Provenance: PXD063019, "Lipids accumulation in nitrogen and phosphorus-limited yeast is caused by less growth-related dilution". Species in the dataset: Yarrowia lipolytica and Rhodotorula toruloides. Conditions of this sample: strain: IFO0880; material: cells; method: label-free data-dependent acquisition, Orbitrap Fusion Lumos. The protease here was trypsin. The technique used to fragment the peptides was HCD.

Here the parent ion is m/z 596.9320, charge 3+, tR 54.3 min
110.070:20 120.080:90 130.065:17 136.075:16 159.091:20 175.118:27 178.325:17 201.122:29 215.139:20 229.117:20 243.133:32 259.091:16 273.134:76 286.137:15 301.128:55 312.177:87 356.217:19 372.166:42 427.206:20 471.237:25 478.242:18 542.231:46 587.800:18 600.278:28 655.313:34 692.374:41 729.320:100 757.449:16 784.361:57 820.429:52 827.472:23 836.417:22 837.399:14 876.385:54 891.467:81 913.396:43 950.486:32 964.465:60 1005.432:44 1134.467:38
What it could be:
  HGYIEEFEEIDDHR (98%)
Modifications: none
Molecular formula: C78H109N21O28
Monoisotopic mass: 1787.7751 Da
Mass error: -0.5 ppm
Precursor neutral mass: 1787.774 Da
Order not fixed by the main ion series: H1-I4
Ions assigned: H immonium 110.070, F immonium 120.080, Y immonium 136.075, y1 175.118, int ID-CO 201.122, int IE-CO 215.139, int ID 229.117, int IE 243.133, int EE 259.091, y2 312.177, y3 427.206, b4 471.237, y4 542.231, b5 600.278, y5 655.313, b6 729.320, y6 784.361, b7 876.385, y7 913.396, b8 1005.432, b9 1134.467